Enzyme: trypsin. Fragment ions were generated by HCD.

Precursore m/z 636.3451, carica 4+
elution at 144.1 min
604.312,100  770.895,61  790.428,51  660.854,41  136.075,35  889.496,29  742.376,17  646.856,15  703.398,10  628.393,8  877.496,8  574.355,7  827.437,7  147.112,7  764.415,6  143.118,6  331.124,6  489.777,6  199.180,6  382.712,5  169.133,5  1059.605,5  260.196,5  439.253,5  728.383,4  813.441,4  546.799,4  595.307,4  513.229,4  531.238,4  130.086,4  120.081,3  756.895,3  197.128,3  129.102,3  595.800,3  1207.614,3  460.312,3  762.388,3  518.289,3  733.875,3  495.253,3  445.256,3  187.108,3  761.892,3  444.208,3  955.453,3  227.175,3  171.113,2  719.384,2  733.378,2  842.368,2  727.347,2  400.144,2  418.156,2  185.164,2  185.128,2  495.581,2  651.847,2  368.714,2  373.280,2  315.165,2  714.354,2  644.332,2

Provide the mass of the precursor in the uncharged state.
(m/z − 1.00728) × 4 = 2541.351 Da.

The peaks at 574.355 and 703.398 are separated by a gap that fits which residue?
The gap amounts to 129.043; the matching residue is glutamate (E) at residue mass 129.043.

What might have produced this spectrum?
NLRVGSHITGGDIYGIVSENSLIK (99%)

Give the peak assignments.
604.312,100[b12^2]  770.895,61[b15^2]  790.428,51[y7]  660.854,41[b13^2]  136.075,35[imm(Y)]  889.496,29[y8]  742.376,17[?]  646.856,15[?]  703.398,10[y6]  628.393,8[?]  877.496,8[b8]  574.355,7[y5]  827.437,7[b16^2]  147.112,7[y1]  764.415,6[b7]  143.118,6[int. GI-CO]  331.124,6[int. SEN]  489.777,6[b9^2]  199.180,6[int. LI-CO]  382.712,5[b7^2]  169.133,5[?]  1059.605,5[y10]  260.196,5[y2]  439.253,5[b8^2]  728.383,4[?]  813.441,4[?]  546.799,4[b11^2]  595.307,4[b12-H2O^2]  513.229,4[?]  531.238,4[?]  130.086,4[y1-NH3]  120.081,3[?]  756.895,3[?]  197.128,3[?]  129.102,3[y1-H2O]  595.800,3[b12-NH3^2]  1207.614,3[b12]  460.312,3[y4]  762.388,3[b15-NH3^2]  518.289,3[b10^2]  733.875,3[b14-NH3^2]  495.253,3[b14^3]  445.256,3[y8^2]  187.108,3[int. VS]  761.892,3[b15-H2O^2]  444.208,3[int. ENSL]  955.453,3[?]  227.175,3[int. LI]  171.113,2[int. GI]  719.384,2[?]  733.378,2[b14-H2O^2]  842.368,2[?]  727.347,2[?]  400.144,2[?]  418.156,2[int. SENS]  185.164,2[?]  185.128,2[?]  495.581,2[?]  651.847,2[b13-H2O^2]  368.714,2[?]  373.280,2[y3]  315.165,2[int. NSL]  714.354,2[?]  644.332,2[?]

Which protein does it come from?
V-type proton ATPase catalytic subunit A (ATP6V1A, P38606), residues 140 to 163.

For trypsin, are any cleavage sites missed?
Missed cleavages: 1; C-terminal to R3.

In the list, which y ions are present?
y1, y2, y3, y4, y5, y6, y7, y8 and y10.

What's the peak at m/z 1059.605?
Assignment for m/z 1059.605: y10, i.e. the last 10 residues (GIVSENSLIK), charge 1+.